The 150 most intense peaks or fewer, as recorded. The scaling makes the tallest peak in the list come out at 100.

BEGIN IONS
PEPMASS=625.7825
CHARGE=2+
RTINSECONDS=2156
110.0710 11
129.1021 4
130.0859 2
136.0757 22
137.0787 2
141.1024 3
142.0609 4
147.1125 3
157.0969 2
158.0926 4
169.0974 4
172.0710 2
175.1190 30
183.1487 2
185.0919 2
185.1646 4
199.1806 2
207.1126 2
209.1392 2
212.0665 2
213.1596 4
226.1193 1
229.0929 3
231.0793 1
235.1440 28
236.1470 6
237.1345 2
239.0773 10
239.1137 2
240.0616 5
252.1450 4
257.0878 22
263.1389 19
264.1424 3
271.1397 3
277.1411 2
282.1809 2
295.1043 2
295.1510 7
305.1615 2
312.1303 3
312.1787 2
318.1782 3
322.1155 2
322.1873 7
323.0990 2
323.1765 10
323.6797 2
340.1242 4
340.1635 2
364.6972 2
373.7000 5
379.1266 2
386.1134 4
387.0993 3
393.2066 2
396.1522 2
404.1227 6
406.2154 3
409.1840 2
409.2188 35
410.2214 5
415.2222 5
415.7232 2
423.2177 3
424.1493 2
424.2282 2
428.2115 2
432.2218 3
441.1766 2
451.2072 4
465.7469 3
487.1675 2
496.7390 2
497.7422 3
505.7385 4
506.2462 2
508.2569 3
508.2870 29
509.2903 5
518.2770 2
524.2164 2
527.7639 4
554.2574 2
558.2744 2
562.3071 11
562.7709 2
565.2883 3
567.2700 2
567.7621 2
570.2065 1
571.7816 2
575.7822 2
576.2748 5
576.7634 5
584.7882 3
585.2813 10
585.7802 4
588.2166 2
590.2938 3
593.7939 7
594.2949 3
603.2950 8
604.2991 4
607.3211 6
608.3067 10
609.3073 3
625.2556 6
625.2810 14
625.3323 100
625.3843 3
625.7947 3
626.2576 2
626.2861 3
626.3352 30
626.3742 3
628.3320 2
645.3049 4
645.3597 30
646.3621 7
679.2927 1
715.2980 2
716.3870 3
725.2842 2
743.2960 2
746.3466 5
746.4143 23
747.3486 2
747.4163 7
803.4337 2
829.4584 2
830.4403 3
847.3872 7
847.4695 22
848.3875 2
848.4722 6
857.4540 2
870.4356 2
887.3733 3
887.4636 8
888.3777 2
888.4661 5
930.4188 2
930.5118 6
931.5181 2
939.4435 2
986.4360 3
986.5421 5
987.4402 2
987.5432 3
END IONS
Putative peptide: [Carbamyl]-N[Deamidated]NMTTHVSFR
ID confidence: 0.50
Also possible: [Carbamyl]-NN[Deamidated]MTTHVSFR, 0.45
These differ only in where the modification sits.
Source protein: Inactive phospholipase C-like protein 1 (PLCL1, Q15111); Location: 460-469; Neutral mass: 1249.550 Da
Peak labels for the first candidate: immonium H at 110.07 | y1-NH3 at 158.09 | y1 at 175.12 | y2-NH3 at 305.16 | y2 at 322.19 | y5(2+) at 323.18 | y5(2+) isotope at 323.68 | int(TTH) at 340.16 | y6-H2O(2+) at 364.70 | y6(2+) at 373.70 | b3-H2O at 386.11 | b3-NH3 at 387.10 | b3 at 404.12 | y3 at 409.22 | y3 isotope at 410.22 | y7-H2O(2+) at 415.22 | y7-H2O(2+) isotope at 415.72 | y7(2+) at 424.23 | y4 at 508.29 | y4 isotope at 509.29

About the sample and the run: The specimen is from Homo sapiens. Experimental condition: clinical group: histologically normal; time: adult; material: frontal cortex; extract: basic reversed-phase peptide fractionation; method: basic reversed-phase fractionation, LTQ Orbitrap Elite; fraction: 19. The digesting enzyme was trypsin. How were the ions fragmented? By HCD.